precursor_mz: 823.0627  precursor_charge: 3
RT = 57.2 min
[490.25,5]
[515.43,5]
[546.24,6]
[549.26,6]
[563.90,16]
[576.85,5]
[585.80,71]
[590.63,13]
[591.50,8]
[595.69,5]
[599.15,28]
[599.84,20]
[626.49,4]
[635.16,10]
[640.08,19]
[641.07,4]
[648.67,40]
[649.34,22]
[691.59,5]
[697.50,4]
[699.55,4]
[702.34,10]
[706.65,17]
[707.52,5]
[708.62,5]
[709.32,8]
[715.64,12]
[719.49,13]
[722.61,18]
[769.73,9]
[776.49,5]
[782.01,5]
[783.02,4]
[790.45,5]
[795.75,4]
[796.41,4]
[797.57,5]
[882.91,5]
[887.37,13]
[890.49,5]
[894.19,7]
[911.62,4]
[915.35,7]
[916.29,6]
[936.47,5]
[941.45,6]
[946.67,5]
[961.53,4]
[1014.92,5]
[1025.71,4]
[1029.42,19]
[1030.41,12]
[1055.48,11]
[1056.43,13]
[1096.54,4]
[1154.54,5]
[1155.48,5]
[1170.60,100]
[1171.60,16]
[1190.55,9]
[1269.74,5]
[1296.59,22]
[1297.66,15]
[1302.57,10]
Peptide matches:
  RGNAGDC(cam)LANPAVPWGQGVEIER isolated at M+1, probability 0.40
  RGN(deam)AGDC(cam)LANPAVPWGQGVEIER, probability 0.30
  RGNAGDC(cam)LAN(deam)PAVPWGQGVEIER, probability 0.10
Fragment annotation (best match):
[490.25,5] = ?
[515.43,5] = ?
[546.24,6] = y4
[549.26,6] = ?
[563.90,16] = b11++
[576.85,5] = ?
[585.80,71] = y10++
[590.63,13] = ?
[591.50,8] = ?
[595.69,5] = ?
[599.15,28] = b12++
[599.84,20] = ?
[626.49,4] = ?
[635.16,10] = y11++
[640.08,19] = ?
[641.07,4] = ?
[648.67,40] = b13++
[649.34,22] = ?
[691.59,5] = ?
[697.50,4] = b14++
[699.55,4] = ?
[702.34,10] = y6
[706.65,17] = ?
[707.52,5] = ?
[708.62,5] = ?
[709.32,8] = ?
[715.64,12] = ?
[719.49,13] = y13++
[722.61,18] = ?
[769.73,9] = ?
[776.49,5] = y14++
[782.01,5] = ?
[783.02,4] = ?
[790.45,5] = b15++
[795.75,4] = ?
[796.41,4] = ?
[797.57,5] = ?
[882.91,5] = b17++
[887.37,13] = y8 or a9
[890.49,5] = ?
[894.19,7] = ?
[911.62,4] = b18++
[915.35,7] = b9
[916.29,6] = ?
[936.47,5] = ?
[941.45,6] = ?
[946.67,5] = ?
[961.53,4] = ?
[1014.92,5] = ?
[1025.71,4] = ?
[1029.42,19] = b10
[1030.41,12] = b10 13C
[1055.48,11] = y9-H2O
[1056.43,13] = y9-NH3
[1096.54,4] = ?
[1154.54,5] = ?
[1155.48,5] = ?
[1170.60,100] = y10
[1171.60,16] = y10 13C
[1190.55,9] = ?
[1269.74,5] = y11
[1296.59,22] = b13
[1297.66,15] = b13 13C
[1302.57,10] = ?

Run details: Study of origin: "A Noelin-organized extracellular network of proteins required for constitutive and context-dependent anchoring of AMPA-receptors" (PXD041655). Species in the dataset: Mus musculus and Rattus norvegicus. The sample was digested using trypsin. For these spectra the fragmentation method was CID. The fragment scans are low resolution (about ±0.5 m/z).